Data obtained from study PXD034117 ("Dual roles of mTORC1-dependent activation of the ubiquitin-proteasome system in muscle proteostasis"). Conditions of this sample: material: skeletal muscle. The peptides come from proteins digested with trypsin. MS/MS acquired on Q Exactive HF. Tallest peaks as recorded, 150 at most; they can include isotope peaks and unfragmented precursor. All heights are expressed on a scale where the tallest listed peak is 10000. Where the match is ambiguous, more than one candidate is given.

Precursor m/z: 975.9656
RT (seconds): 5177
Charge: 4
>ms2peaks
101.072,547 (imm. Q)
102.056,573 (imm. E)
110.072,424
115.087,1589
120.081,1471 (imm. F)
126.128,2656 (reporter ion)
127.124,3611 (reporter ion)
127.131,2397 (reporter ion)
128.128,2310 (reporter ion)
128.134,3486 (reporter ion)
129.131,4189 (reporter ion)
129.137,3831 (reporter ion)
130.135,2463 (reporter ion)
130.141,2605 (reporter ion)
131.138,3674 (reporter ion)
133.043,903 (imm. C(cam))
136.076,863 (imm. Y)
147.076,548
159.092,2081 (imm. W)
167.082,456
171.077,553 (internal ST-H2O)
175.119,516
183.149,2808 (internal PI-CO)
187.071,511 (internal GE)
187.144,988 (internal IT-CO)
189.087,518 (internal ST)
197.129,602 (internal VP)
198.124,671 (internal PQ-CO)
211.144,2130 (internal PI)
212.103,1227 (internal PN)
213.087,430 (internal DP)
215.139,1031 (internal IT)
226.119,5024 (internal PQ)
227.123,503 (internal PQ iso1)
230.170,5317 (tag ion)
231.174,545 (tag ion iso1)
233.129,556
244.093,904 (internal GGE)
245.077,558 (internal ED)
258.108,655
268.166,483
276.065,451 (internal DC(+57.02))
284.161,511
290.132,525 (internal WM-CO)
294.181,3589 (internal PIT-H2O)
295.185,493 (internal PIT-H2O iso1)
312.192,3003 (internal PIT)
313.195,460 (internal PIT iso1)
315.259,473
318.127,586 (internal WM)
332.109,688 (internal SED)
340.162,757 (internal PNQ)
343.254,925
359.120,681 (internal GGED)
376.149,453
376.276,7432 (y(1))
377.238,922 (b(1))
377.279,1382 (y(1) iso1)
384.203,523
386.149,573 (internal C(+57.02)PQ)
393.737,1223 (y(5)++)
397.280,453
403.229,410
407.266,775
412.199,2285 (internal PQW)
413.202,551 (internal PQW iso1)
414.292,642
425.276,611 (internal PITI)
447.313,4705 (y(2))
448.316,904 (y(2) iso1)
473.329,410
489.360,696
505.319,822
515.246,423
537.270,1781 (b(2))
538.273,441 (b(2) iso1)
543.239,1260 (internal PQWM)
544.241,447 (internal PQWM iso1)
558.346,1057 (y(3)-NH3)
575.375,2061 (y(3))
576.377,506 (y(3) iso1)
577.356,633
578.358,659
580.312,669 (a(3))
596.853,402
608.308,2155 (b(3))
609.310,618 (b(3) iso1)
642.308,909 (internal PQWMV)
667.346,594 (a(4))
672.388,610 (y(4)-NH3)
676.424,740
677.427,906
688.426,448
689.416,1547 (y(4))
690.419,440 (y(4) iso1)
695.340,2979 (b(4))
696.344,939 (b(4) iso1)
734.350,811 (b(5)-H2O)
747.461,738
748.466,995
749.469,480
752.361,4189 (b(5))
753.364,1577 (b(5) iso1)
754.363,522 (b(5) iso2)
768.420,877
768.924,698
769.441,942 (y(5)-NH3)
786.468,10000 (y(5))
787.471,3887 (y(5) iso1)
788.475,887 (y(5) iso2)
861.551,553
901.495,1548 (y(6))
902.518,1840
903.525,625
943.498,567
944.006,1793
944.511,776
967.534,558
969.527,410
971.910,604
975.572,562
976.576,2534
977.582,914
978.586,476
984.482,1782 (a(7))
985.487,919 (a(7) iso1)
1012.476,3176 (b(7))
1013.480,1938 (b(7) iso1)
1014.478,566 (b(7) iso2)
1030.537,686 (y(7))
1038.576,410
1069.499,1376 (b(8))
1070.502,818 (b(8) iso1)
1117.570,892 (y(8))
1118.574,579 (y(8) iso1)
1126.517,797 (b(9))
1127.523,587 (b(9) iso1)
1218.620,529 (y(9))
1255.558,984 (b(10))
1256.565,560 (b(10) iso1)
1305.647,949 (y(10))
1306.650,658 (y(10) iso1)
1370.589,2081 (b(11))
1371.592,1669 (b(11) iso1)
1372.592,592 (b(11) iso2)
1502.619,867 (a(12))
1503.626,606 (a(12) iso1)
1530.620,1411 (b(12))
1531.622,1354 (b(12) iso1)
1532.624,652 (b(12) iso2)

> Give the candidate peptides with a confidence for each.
{"(+229.16)-FC(+57.02)ASGPYGGEDC(+57.02)PQWMVPITISTSEDPNQAK(+229.16)": "99%"}

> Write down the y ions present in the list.
y1, y2, y3, y4, y5, y6, y7, y8, y9 and y10.

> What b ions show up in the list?
b1, b2, b3, b4, b5, b7, b8, b9, b10, b11 and b12.

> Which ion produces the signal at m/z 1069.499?
m/z 1069.499 is b(8): the first 8 residues (FCASGPYG), charge 1+.

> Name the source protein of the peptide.
Puromycin-sensitive aminopeptidase (Npepps, Q11011), residues 527 to 557.